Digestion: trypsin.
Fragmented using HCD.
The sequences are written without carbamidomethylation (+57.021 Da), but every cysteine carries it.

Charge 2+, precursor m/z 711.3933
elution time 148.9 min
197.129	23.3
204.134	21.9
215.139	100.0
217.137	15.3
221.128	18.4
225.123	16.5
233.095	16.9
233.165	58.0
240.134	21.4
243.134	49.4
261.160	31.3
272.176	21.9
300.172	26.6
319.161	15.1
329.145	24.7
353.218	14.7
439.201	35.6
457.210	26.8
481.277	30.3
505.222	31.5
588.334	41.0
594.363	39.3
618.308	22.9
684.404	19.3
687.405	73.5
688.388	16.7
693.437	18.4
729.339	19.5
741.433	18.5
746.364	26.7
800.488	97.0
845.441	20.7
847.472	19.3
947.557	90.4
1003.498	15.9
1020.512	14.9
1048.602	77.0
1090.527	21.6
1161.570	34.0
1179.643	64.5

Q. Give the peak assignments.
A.
588.334 → y5
687.405 → y6 +V
800.488 → y7 +L
947.557 → y8 +F
1048.602 → y9 +T
1179.643 → y10 +M
243.134 → b2 +EI
225.123 → b2-H2O
457.210 → b4-H2O
215.139 → a2
233.095 → MT internal
233.165 → FL-CO internal
261.160 → FL internal
329.145 → VND internal

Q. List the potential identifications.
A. EIMTFLVNDVLK (prob. 0.99)

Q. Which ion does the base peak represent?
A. The m/z 215.139 peak is a2, meaning the first 2 residues (EI), charge 1+, minus CO.